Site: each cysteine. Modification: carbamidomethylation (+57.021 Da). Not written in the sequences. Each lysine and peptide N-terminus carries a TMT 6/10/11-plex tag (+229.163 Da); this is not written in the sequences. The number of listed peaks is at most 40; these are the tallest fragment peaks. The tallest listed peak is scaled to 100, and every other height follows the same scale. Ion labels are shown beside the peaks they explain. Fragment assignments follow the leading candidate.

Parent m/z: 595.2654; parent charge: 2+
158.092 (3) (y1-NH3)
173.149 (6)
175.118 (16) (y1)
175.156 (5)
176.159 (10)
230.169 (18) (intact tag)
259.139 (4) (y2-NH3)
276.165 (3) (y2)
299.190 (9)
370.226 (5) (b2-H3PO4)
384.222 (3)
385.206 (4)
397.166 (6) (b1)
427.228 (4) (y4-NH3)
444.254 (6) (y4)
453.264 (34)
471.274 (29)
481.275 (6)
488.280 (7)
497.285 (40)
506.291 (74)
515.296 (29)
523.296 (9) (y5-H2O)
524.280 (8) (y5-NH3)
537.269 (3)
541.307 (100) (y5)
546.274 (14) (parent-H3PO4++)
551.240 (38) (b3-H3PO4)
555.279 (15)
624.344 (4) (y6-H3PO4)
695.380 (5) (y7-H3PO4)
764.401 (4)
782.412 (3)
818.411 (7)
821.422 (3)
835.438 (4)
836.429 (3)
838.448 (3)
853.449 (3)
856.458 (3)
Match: S(ph)AT(ph)PPATR (99%)
Mods: phosphorylation on S1 and phosphorylation on T3
Monoisotopic mass: 1188.5144 Da
Taxon: Homo sapiens
Observed mass: 1188.516 Da

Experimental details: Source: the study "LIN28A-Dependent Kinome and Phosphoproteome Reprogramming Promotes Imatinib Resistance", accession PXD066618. The sample was sourced from Homo sapiens. Sample details: material: cells; medium: IMDM with GlutaMAX and 10% fetal bovine serum; extract: pSer/pThr phosphopeptides (Ti4+-IMAC). Digestion protease: trypsin. The spectra come from Q Exactive Plus, and fragmentation was by HCD.